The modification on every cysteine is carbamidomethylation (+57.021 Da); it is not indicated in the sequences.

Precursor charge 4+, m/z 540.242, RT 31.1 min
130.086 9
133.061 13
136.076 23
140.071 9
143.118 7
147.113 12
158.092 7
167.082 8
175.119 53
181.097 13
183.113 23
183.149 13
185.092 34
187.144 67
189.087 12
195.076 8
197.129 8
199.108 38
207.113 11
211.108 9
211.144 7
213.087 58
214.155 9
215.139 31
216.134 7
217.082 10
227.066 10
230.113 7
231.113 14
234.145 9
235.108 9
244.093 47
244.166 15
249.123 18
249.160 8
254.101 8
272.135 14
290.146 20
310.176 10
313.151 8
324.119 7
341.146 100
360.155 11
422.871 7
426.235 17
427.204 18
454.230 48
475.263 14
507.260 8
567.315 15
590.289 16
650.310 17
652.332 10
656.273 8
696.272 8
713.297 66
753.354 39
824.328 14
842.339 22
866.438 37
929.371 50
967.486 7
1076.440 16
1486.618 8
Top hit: unassigned
Measured neutral mass: 2156.939 Da

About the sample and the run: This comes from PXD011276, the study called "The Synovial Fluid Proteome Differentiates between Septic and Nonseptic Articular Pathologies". The sample analysed here came from Equus caballus. The study profiles the equine synovial fluid proteome to find protein markers that separate septic from non-septic joint disease, and osteoarthritis from osteochondrosis. Synovial fluid from clinically diagnosed horses and from healthy abattoir joints was compared by label-free quantitative proteomics. The runs here cover the healthy, osteoarthritis and osteochondrosis groups. The sample: material: synovial fluid; health: osteoarthritis; extract: ProteoMiner low-abundance protein enrichment, on-bead tryptic digest. Enzymatic digestion was performed using trypsin. The instrument was Q Exactive.